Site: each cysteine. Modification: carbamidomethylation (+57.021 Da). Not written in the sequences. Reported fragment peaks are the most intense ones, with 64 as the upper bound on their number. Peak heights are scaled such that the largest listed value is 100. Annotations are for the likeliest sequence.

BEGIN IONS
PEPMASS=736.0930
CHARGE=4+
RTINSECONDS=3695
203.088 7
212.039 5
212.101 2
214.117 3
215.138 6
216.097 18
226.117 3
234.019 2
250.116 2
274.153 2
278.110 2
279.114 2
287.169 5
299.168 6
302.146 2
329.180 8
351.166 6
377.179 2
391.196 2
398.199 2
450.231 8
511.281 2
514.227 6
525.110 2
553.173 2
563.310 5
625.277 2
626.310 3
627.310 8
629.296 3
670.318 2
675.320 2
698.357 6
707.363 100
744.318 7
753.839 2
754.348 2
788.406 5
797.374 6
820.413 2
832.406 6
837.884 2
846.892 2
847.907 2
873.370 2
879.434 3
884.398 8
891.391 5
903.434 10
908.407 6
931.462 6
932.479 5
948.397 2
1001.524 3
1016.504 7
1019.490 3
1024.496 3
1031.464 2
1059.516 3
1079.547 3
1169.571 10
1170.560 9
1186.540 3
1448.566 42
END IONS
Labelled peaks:
351.166  y3
514.227  y4
627.310  y5
948.397  y8
625.277  y11++
215.138  b2
629.296  b5
744.318  b6
891.391  b7
1019.490  b8
846.892  b15++
287.169  y3-CH4SO
450.231  y4-CH4SO
563.310  y5-CH4SO
797.374  y7-CH4SO
873.370  b7-H2O
1186.540  b10-NH3
753.839  b13-H2O++
837.884  b15-H2O++
754.348  b13-H2O++ iso1
Possible sequences: {"TIYNHDFKPSYGTPAPGFSSM(+15.99)LYGM(+15.99)K": 0.90}
Formula: C134H193N31O40S2
Monoisotopic mass: 2940.3463 Da
Precursor error: -1.1 ppm
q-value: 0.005
Protein match: Putative helicase MOV-10 (Mov10, P23249)
Taxon: Mus musculus
Stretches of unproven order: T1-I2, Y3-H5, P9-A15, P16-F18, S19-M21, G24-K26

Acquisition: Sample from Mus musculus. Sample conditions: extract: DDX6 immunoprecipitation. Digested with trypsin. Instrument: Q Exactive HF; fragmentation: HCD.